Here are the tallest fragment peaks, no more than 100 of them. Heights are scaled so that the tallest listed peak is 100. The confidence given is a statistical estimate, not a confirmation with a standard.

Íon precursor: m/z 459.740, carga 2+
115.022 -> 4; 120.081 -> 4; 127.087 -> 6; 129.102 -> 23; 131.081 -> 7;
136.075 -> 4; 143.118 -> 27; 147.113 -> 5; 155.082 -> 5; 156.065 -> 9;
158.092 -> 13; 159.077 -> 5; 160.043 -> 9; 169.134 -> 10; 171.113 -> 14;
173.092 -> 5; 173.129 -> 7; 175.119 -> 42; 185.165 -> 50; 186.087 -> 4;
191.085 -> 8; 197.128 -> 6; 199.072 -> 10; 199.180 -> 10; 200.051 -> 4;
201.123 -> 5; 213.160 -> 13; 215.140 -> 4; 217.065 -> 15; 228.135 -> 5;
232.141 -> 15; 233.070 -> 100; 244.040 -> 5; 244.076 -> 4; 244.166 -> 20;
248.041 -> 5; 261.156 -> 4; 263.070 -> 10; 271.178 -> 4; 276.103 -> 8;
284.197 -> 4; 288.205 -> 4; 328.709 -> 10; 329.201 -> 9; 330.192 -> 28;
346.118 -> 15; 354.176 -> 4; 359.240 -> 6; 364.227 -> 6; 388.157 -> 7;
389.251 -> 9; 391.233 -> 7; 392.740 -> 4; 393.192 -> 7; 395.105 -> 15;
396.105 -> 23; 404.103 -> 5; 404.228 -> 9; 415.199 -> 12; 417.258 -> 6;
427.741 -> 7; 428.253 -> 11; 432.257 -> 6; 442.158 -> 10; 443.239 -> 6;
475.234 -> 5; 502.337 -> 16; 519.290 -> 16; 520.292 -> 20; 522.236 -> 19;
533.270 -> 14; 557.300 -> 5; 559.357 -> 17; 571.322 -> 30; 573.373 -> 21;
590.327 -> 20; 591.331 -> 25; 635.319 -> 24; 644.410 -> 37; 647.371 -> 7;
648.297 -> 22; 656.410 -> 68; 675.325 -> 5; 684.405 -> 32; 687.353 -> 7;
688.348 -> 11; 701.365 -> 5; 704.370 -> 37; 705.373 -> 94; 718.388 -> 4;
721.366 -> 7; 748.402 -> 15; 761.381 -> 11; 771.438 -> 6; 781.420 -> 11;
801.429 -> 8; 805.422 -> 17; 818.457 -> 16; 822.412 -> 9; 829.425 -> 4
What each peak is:
- y1-NH3+, 158.092
- y1+, 175.119
- b2-CH4SO+, 199.072
- b2+, 263.070
- y2-NH3+, 271.178
- y2+, 288.205
- y6++, 328.709
- y3+, 359.240
- precursor-CH4SO++, 427.741
- y5+, 559.357
- y6+, 656.410
- y7+, 771.438
Likeliest peptide: M[Oxidation]DPVTALR
P(correct): 0.90
Source protein: Polymerase/histidinol phosphatase N-terminal domain-containing protein (Rv3856c, P96221)
Protein positions: 1-8
Precursor neutral mass: 917.465 Da
Order taken from the database: V4-T5
Probable second peptide in the scan: AVILEAM[Oxidation]R (2+), giving b2+ 171.113, b3+ 284.197, y3+ 393.192, y4+ 522.236, y5+ 635.319, y6+ 748.402

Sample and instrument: Source species: Mycobacterium tuberculosis H37Rv. Peptides were generated by digestion with trypsin. Measured on Orbitrap Eclipse.